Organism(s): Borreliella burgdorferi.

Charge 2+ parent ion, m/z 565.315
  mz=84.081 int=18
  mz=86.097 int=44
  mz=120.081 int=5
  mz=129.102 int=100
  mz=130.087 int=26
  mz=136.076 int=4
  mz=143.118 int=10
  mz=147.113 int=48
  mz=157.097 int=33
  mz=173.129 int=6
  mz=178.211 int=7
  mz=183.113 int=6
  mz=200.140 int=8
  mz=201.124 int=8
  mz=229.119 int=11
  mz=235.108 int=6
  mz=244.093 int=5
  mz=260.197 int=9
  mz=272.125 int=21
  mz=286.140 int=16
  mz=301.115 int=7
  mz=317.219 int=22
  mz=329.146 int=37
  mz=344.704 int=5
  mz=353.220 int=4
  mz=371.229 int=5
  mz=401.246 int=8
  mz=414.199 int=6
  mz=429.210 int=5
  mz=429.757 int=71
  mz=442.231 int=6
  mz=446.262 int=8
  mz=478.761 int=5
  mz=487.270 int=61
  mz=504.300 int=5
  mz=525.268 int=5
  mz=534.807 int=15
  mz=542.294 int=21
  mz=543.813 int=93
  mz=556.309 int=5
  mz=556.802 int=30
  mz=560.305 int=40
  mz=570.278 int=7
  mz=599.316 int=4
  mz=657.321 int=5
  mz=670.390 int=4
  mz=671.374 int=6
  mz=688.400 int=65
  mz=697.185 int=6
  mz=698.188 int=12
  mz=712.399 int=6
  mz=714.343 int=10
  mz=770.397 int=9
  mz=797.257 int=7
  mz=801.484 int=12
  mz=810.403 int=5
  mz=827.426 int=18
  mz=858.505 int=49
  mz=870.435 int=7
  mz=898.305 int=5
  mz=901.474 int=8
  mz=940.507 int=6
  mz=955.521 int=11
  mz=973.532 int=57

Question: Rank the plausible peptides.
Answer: RN(+0.98)GLTPTTLR
ID confidence: probable, 90%
Runners-up: none found

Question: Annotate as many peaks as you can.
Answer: y6 (688.400) | y6++ (344.704) | y7 (801.484) | y7++ (401.246) | y8 (858.505) | y8++ (429.757) | y9 (973.532) | y9++ (487.270) | b9 (955.521) | y6-H2O (670.390) | y6-NH3 (671.374) | y9-NH3++ (478.761) | precursor-H2O++ (556.309) | precursor-NH3++ (556.802) | internal-N(+0.98)GL (286.140) | immonium L/I (86.097)

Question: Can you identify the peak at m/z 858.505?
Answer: That peak, m/z 858.505, is y8: the last 8 residues (GLTPTTLR), charge 1+.

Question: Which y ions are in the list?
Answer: y6, y7, y8 and y9.

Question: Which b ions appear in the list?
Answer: b9.